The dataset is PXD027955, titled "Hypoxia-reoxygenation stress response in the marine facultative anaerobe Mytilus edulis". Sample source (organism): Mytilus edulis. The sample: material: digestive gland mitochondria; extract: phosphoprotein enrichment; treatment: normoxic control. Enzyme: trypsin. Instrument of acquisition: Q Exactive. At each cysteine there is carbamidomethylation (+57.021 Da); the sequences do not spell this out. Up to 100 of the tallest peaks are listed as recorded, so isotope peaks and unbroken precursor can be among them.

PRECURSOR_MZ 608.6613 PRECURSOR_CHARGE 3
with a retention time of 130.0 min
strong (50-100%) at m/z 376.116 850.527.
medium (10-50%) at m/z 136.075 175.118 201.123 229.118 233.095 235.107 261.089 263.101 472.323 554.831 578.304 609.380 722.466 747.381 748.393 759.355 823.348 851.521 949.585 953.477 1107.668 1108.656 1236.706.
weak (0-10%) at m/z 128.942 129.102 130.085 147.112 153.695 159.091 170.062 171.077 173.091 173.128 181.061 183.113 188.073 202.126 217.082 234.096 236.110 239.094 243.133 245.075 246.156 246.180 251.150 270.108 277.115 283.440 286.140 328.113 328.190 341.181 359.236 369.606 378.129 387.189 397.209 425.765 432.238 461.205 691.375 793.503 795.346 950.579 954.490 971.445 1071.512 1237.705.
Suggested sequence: MEDIVEGTVGALHILAR 0.99
PTMs: none; Explained intensity: 55%; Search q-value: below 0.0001; Protein match: CTNNB1 (MEDL_30816, A0A8S3S9Q1); Position in protein: 449-465; Protein's organism: Mytilus edulis; Precursor neutral mass: 1822.962 Da
Matched peaks:
173.128 internal TV-CO
175.118 y1
183.113 internal TV-H2O
201.123 internal TV
202.126 internal TV isotope
217.082 internal ED-CO
229.118 internal DI
233.095 a2
234.096 a2 isotope
245.075 internal ED
246.156 y2
251.150 internal LH
261.089 b2
286.140 internal VEG
359.236 y3
376.116 b3
387.189 internal VEGT
425.765 y8 2+
472.323 y4
722.466 y6
793.503 y7
850.527 y8
949.585 y9
1107.668 y11
1236.706 y12
1237.705 y12 isotope